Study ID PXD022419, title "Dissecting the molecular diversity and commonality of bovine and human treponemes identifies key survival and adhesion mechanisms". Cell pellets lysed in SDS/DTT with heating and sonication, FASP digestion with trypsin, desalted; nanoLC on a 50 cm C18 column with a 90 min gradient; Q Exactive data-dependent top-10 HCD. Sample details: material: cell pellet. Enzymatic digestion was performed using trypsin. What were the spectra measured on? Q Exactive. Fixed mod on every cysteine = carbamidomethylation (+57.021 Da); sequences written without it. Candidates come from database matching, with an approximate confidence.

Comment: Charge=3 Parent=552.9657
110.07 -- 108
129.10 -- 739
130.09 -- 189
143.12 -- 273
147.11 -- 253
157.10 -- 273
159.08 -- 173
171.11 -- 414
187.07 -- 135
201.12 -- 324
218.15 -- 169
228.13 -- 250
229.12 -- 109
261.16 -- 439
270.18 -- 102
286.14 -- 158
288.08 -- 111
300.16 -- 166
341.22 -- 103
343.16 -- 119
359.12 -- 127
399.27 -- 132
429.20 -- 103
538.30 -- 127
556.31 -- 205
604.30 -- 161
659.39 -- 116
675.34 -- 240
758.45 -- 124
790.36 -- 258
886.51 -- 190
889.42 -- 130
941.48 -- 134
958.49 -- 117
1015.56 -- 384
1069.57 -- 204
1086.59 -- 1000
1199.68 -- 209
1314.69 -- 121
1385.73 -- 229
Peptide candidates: {"SAGINLIVVDAGDDVAK": "99%"}
Modified residues: none; Elemental formula: C71H121N19O26; Calculated mass: 1655.8730 Da; Matched intensity: 39%; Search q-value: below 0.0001; Residues the ladder does not order: S1-A2, G3-L6, I7-V8, G12-V15
Labelled peaks:
110.07 -- 108 "?"
129.10 -- 739 "y1-H2O"
130.09 -- 189 "y1-NH3"
143.12 -- 273 "?"
147.11 -- 253 "y1"
157.10 -- 273 "?"
159.08 -- 173 "b2"
171.11 -- 414 "?"
187.07 -- 135 "?"
201.12 -- 324 "y2-NH3"
218.15 -- 169 "y2"
228.13 -- 250 "?"
229.12 -- 109 "?"
261.16 -- 439 "?"
270.18 -- 102 "?"
286.14 -- 158 "internal-VDA"
288.08 -- 111 "internal-GDD"
300.16 -- 166 "?"
341.22 -- 103 "?"
343.16 -- 119 "internal-VDAG"
359.12 -- 127 "internal-DAGD"
399.27 -- 132 "?"
429.20 -- 103 "?"
538.30 -- 127 "b6-H2O"
556.31 -- 205 "b6"
604.30 -- 161 "y6"
659.39 -- 116 "?"
675.34 -- 240 "y7"
758.45 -- 124 "?"
790.36 -- 258 "y8"
886.51 -- 190 "?"
889.42 -- 130 "y9"
941.48 -- 134 "?"
958.49 -- 117 "?"
1015.56 -- 384 "?"
1069.57 -- 204 "?"
1086.59 -- 1000 "?"
1199.68 -- 209 "?"
1314.69 -- 121 "?"
1385.73 -- 229 "?"
Further peaks fit a co-eluting peptide: LGVADIAEQVRELNK (3+), giving 171.11 (b2), 261.16 (y2), 270.18 (b3), 341.22 (b4), 659.39 (y5), 758.45 (y6), 886.51 (y7), 1015.56 (y8), 1086.59 (y9), 1199.68 (y10)